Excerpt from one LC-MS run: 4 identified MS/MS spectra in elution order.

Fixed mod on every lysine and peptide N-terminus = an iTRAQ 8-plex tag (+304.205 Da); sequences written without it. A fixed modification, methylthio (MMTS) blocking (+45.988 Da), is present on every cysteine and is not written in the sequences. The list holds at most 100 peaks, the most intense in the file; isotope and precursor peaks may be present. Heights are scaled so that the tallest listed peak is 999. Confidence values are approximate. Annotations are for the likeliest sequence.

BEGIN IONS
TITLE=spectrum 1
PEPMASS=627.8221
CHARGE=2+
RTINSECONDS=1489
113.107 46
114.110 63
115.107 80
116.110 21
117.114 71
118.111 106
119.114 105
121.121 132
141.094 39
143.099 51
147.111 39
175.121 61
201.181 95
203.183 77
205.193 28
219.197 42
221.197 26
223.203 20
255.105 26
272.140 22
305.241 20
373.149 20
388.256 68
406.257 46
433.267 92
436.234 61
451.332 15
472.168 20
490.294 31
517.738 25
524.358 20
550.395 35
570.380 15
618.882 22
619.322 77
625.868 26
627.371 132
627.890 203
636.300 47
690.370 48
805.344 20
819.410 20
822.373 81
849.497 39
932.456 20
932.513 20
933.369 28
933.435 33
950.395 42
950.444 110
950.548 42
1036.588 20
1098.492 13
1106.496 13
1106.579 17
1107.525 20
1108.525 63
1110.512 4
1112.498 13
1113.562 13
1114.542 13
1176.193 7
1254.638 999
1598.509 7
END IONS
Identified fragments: 1254.638 prec, 121.121 reporter ion, 118.111 reporter ion, 119.114 reporter ion, 433.267 b1, 822.373 y7, 115.107 reporter ion, 619.322 b3, 117.114 reporter ion, 114.110 reporter ion, 175.121 y1, 436.234 y3, 690.370 b4, 636.300 y5, 113.107 reporter ion, 490.294 b2, 272.140 y2-NH3, 116.110 reporter ion, 805.344 y7-NH3, 819.410 b5
Interpretation: QGEAEFNR (confidence 0.98)

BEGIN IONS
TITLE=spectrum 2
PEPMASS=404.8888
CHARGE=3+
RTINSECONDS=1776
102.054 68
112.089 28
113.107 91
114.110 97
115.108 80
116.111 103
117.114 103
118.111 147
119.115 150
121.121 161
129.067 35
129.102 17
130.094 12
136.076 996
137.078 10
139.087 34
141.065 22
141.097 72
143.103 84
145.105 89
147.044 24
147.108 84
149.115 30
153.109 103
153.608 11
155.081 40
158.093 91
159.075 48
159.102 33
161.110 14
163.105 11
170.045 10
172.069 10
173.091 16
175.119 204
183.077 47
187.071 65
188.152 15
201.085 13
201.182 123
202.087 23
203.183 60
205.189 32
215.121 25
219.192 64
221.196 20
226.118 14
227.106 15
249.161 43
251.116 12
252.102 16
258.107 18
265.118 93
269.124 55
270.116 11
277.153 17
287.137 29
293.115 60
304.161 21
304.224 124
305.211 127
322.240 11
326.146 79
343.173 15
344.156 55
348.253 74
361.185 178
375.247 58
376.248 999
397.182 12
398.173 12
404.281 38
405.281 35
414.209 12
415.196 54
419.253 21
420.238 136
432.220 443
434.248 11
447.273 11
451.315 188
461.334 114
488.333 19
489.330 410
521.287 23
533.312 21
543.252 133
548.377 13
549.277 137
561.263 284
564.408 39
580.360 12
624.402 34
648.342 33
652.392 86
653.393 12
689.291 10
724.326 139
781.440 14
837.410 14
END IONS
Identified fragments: 376.248 b1, 136.076 Y immonium, 432.220 y4, 489.330 b2, 561.263 y5, 175.119 y1, 361.185 y3, 121.121 reporter ion, 119.115 reporter ion, 118.111 reporter ion, 724.326 y6, 543.252 y5-H2O, 305.211 cleaved tag, 461.334 a2, 117.114 reporter ion, 116.111 reporter ion, 114.110 reporter ion, 265.118 int. YE-CO, 113.107 reporter ion, 158.093 y1-NH3, 652.392 b3, 115.108 reporter ion, 348.253 a1, 102.054 E immonium, 187.071 int. GE, 293.115 int. YE, 344.156 y3-NH3, 415.196 y4-NH3, 159.075 int. GE-CO, 183.077 int. EA-H2O, 249.161 int. LY-CO, 129.067 int. AG, 624.402 a3, 287.137 y2-NH3, 112.089 R-NH3 immonium, 304.161 y2, 258.107 int. EAG, 277.153 int. LY, 173.091 int. EA-CO, 343.173 y3-H2O, 781.440 b4, 837.410 y7, 201.085 int. EA, 653.393 b3+i, 414.209 y4-H2O, 137.078 Y immonium+i
Interpretation: ALYEAGER (confidence 0.99)

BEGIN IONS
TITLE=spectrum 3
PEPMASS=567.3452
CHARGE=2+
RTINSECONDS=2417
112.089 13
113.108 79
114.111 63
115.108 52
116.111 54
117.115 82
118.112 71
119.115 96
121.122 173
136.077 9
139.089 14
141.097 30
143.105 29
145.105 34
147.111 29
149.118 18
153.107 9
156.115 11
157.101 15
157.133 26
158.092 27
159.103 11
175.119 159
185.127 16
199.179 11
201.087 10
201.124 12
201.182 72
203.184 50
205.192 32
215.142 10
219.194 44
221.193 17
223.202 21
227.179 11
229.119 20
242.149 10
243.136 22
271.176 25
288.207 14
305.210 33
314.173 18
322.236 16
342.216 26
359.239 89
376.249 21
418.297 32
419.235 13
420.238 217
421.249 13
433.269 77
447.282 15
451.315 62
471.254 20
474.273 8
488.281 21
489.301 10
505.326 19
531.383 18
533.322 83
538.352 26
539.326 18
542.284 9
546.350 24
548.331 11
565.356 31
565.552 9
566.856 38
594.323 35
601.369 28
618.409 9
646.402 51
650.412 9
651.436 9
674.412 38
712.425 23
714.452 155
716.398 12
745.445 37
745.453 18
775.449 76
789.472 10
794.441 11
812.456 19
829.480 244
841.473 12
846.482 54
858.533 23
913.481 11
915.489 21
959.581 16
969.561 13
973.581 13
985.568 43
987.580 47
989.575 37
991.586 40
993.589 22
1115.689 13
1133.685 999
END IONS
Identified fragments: 1133.685 prec, 420.238 b1, 121.122 reporter ion, 175.119 y1, 714.452 y6, 119.115 reporter ion, 359.239 y3, 533.322 b2, 117.115 reporter ion, 113.108 reporter ion, 775.449 b4, 118.112 reporter ion, 114.111 reporter ion, 116.111 reporter ion, 846.482 b5, 115.108 reporter ion, 646.402 b3, 305.210 cleaved tag, 601.369 y5, 158.092 y1-NH3, 342.216 y3-NH3, 271.176 y2-NH3, 488.281 y4, 471.254 y4-NH3, 505.326 a2, 314.173 int. IEA, 959.581 b6, 288.207 y2, 618.409 a3
Interpretation: DLIEAIR (confidence 0.90) or DLLEALR (confidence 0.05)
I/L variants: identical fragment masses.

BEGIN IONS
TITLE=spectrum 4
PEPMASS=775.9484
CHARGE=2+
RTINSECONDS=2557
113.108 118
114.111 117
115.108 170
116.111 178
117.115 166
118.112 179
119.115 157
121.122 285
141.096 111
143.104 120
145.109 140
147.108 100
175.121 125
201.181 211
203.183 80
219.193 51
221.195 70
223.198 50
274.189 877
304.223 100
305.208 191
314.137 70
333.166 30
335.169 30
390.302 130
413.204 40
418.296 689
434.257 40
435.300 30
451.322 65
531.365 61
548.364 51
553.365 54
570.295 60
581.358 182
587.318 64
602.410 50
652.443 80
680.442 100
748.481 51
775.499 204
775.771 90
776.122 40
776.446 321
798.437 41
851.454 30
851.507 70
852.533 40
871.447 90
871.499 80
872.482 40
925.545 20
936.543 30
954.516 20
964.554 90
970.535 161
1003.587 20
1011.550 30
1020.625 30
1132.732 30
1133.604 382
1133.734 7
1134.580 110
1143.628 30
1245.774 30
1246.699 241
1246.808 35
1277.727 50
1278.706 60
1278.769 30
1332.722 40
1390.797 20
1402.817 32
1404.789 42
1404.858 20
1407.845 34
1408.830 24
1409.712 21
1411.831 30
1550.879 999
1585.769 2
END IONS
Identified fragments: 274.189 y2, 418.296 b1, 1133.604 y10, 121.122 reporter ion, 581.358 b2, 118.112 reporter ion, 116.111 reporter ion, 115.108 reporter ion, 117.115 reporter ion, 970.535 y9, 119.115 reporter ion, 390.302 a1, 175.121 y1, 113.108 reporter ion, 114.111 reporter ion, 680.442 b3, 871.447 y8, 652.443 a3, 314.137 int. PTD, 851.507 b5, 587.318 y5, 570.295 y5-NH3, 553.365 a2, 1277.727 b9, 413.204 int. PTDV
Interpretation: IYVGNLPTDVR (confidence 0.99)

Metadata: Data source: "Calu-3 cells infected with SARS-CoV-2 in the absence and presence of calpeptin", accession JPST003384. Taxon: Homo sapiens. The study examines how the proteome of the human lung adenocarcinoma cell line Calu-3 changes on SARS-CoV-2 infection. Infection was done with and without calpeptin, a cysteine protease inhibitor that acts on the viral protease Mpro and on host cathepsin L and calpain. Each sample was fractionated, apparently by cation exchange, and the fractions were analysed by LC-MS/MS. Conditions of this sample: strain: Calu-3; material: cells. The digest was prepared with trypsin. The experiment used TripleTOF 5600 as its mass spectrometer.